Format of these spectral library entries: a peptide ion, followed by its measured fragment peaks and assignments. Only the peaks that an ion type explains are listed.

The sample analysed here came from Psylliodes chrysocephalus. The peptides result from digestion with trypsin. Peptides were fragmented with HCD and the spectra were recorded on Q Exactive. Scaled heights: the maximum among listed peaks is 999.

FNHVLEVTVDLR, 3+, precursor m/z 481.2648
102.055/64 = Imm-E
110.072/104 = Imm-H
120.081/490 = Imm-F
158.092/37 = y1-NH3
173.128/260 = internal-VT-CO
175.119/223 = y1
183.113/68 = internal-VT-H2O
185.165/97 = internal-VL-CO
201.123/150 = internal-VT
209.139/18 = internal-HV-CO
213.160/38 = internal-VL
215.102/18 = internal-VD
215.139/41 = internal-LE-CO
229.118/41 = internal-EV
237.135/53 = internal-HV
243.134/38 = internal-LE
251.652/33 = y4++
252.108/45 = internal-NH
271.176/54 = y2-NH3
288.203/999 = y2
316.148/17 = internal-TVD
342.706/18 = y6-H2O++
370.689/46 = b6++
381.166/33 = b3-H2O
399.177/239 = b3
403.229/426 = y3
470.249/44 = a4
479.260/32 = internal-HVLE
498.246/200 = b4
502.298/256 = y4
603.346/477 = y5
611.329/117 = b5
684.408/29 = y6-H2O
712.379/40 = a6
740.372/266 = b6
813.445/28 = y7-H2O
839.436/47 = b7
922.486/26 = b8-H2O
Probability correct: 99%

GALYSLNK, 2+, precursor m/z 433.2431
84.081/44 = Imm-K-NH3
86.097/999 = Imm-L/I
87.056/17 = Imm-N
101.071/188 = a2
129.066/163 = b2
129.102/147 = y1-H2O
130.086/44 = y1-NH3
136.076/173 = Imm-Y
147.113/87 = y1
157.133/69 = internal-AL-CO
173.129/523 = internal-SL-CO
185.128/33 = internal-AL
201.123/127 = internal-SL
223.106/10 = internal-YS-CO
242.150/96 = b3
244.129/33 = y2-NH3
249.160/157 = internal-LY-CO
251.102/10 = internal-YS
261.156/86 = y2
277.154/16 = internal-LY
357.211/18 = y3-NH3
369.217/26 = y6++
374.240/39 = y3
461.272/195 = y4
624.337/154 = y5
Probability correct: 99%

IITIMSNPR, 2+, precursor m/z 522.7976
86.097/852 = Imm-L/I
104.053/123 = Imm-M
175.118/42 = y1
187.144/230 = internal-IT-CO
197.129/93 = internal-IT-H2O
199.180/999 = a2
215.138/131 = internal-IT
217.137/149 = internal-IM-CO
227.175/406 = b2
245.132/166 = internal-IM
255.145/62 = y2-NH3
272.172/69 = y2
310.213/148 = b3-H2O
328.222/114 = b3
346.177/14 = internal-TIM
386.214/13 = y3
423.294/24 = b4-H2O
457.250/62 = y8-H2O++
473.246/167 = y4
513.790/45 = parent-H2O++
604.286/454 = y5
717.370/198 = y6
818.418/916 = y7
931.497/49 = y8
Probability correct: 99%

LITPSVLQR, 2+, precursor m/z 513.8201
72.081/101 = Imm-V
74.061/43 = Imm-T
84.045/55 = Imm-Q-NH3
86.097/860 = Imm-L/I
101.071/15 = Imm-Q
157.097/20 = internal-PS-CO
171.113/97 = internal-TP-CO
175.119/162 = y1
185.092/32 = internal-PS
187.144/40 = internal-IT-CO
199.108/106 = internal-TP
199.180/999 = a2
215.139/115 = internal-IT
227.175/680 = b2
303.177/40 = y2
328.222/145 = b3
350.211/607 = y6++
391.729/145 = y7-H2O++
400.735/328 = y7++
416.261/106 = y3
448.272/73 = y8-H2O++
602.363/194 = y5
699.415/754 = y6
800.462/563 = y7
Probability correct: 99%

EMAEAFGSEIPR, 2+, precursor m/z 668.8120
102.055/169 = a1
120.081/452 = Imm-F
175.119/200 = y1
233.095/506 = a2
243.078/139 = b2-H2O
255.145/120 = y2-NH3
261.092/389 = b2
272.124/329 = internal-AEA
272.171/498 = y2
314.116/341 = b3-H2O
332.127/236 = b3
385.255/176 = y3
443.159/263 = b4-H2O
461.170/85 = b4
514.197/124 = b5-H2O
514.298/82 = y4
601.331/182 = y5
658.352/999 = y6
805.420/890 = y7
876.458/717 = y8
1005.500/337 = y9
1076.536/471 = y10
Probability correct: 99%

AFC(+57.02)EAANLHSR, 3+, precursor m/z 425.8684
102.055/22 = Imm-E
110.072/104 = Imm-H
120.081/999 = Imm-F
133.043/248 = Imm-C(cam)
158.092/24 = y1-NH3
173.093/78 = internal-EA-CO
175.119/211 = y1
191.118/829 = a2
201.088/29 = internal-EA
219.113/174 = b2
262.085/215 = internal-C(+57.02)E-CO
262.151/153 = y2
290.081/192 = internal-C(+57.02)E
313.671/25 = y5++
349.190/75 = y6++
353.168/20 = y9+++
361.117/135 = internal-C(+57.02)EA
384.709/170 = y7++
399.210/226 = y3
402.188/26 = y10+++
440.223/116 = y8-H2O++
449.231/23 = y8++
449.735/25 = y8++ 13C
512.292/97 = y4
520.236/25 = y9-H2O++
520.737/94 = y9-NH3++
529.243/173 = y9++
626.338/144 = y5
697.371/180 = y6
768.411/313 = y7
897.448/63 = y8
Probability correct: 99%